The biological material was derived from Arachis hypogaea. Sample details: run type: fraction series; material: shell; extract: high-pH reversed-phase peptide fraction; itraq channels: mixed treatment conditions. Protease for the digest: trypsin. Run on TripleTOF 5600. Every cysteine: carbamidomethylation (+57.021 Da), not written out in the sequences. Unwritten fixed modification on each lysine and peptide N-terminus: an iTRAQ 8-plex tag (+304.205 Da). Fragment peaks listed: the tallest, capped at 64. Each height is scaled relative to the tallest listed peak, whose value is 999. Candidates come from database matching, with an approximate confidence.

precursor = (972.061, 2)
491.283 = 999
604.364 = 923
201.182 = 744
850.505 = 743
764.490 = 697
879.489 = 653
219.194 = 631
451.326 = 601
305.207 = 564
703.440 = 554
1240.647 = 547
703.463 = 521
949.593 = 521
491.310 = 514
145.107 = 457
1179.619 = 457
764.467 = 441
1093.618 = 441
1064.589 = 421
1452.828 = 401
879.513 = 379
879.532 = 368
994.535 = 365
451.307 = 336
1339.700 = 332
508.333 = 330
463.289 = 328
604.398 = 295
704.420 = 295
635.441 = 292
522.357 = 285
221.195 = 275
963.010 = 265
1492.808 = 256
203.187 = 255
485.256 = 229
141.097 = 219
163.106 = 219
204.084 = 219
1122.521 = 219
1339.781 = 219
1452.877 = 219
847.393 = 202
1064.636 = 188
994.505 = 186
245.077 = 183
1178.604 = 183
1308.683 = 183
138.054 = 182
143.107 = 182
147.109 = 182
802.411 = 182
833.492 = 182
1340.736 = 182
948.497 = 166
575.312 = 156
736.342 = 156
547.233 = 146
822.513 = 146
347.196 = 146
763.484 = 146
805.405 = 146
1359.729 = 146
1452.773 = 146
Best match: WIVFVDN[Deamidated]EIAK
P(correct): 0.99
PTMs: deamidation on N7
Formula: C78[13C]14H143N19[15N]2O24
Calculated monoisotopic mass: 1942.1025 Da
Share of listed intensity explained: 42%
Backbone bonds with an ion: 10 of 10
Protein match: Uncharacterized protein (Ahy_B05g074262, A0A444YYD4)
Residues: 111-121
Organism: Arachis hypogaea
Neutral mass: 1942.107 Da
Labelled peaks: 245.077 internal N[Deamidated]E | 451.326 y1+ | 463.289 a1+ | 491.283 b1+ | 522.357 y2+ | 604.364 b2+ | 635.441 y3+ | 703.440 b3+ | 764.490 y4+ | 850.505 b4+ | 879.513 y5+ | 949.593 b5+ | 994.535 y6+ | 1064.589 b6+ | 1093.618 y7+ | 1179.619 b7+ | 1308.683 b8+ | 1452.828 y10+ | 1492.808 b10+